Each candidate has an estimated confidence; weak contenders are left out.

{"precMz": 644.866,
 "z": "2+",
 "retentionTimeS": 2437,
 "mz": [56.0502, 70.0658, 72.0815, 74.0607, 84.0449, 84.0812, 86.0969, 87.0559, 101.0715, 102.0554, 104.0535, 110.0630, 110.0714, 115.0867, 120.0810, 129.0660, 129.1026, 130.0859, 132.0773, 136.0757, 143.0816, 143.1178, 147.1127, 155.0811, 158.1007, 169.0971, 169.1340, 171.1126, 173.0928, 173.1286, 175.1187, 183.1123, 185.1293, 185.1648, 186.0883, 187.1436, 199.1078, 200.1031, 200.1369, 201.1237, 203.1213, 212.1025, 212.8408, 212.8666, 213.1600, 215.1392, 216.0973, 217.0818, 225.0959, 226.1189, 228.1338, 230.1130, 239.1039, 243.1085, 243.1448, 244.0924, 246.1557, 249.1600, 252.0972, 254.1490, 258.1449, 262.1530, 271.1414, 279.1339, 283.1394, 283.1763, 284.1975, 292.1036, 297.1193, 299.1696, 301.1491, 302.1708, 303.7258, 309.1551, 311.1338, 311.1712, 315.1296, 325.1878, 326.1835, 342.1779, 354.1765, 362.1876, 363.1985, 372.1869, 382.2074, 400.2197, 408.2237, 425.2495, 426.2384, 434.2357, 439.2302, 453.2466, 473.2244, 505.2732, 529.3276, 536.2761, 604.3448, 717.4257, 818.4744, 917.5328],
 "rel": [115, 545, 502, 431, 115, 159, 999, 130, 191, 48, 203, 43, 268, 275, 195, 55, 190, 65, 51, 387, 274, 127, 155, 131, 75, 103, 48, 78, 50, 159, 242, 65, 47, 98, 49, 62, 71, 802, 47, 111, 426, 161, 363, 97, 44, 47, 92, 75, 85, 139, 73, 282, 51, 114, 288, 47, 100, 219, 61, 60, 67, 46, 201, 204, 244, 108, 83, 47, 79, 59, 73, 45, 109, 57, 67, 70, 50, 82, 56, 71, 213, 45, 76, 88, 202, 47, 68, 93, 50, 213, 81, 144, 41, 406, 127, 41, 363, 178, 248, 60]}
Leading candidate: AAGATVTLVAATSR, very strong
PTMs: none
Theoretical neutral mass: 1287.7147 Da
Matched intensity: 44%
Bonds covered: 12 of 13
Taxon: Fructobacillus tropaeoli
Observed mass: 1287.717 Da
Labelled peaks:
72.0815	Imm-V
74.0607	Imm-T
86.0969	Imm-L/I
115.0867	a2
143.0816	b2
175.1187	y1
200.1031	b3
212.1025	int. GAT-18
230.1130	int. GAT
243.1448	a4
262.1530	y2
271.1414	b4
284.1975	int. LVA
301.1491	int. AGAT
302.1708	int. TVT
354.1765	b5-18
363.1985	y3
372.1869	b5
434.2357	y4
453.2466	b6-18
505.2732	y5
604.3448	y6
717.4257	y7
818.4744	y8

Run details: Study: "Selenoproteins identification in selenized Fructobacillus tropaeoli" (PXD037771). The analysed material came from Fructobacillus tropaeoli. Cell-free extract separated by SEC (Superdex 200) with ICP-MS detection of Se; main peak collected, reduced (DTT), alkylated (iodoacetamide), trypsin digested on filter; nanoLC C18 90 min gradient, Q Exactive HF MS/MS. Sample conditions: strain: CRL 2034; material: cell-free extract; medium: MRSf; time: 24 h growth; extract: size-exclusion chromatography selenium peak fraction, trypsin digest. The peptides result from digestion with trypsin. MS2 spectra: HCD, acquired on Q Exactive HF.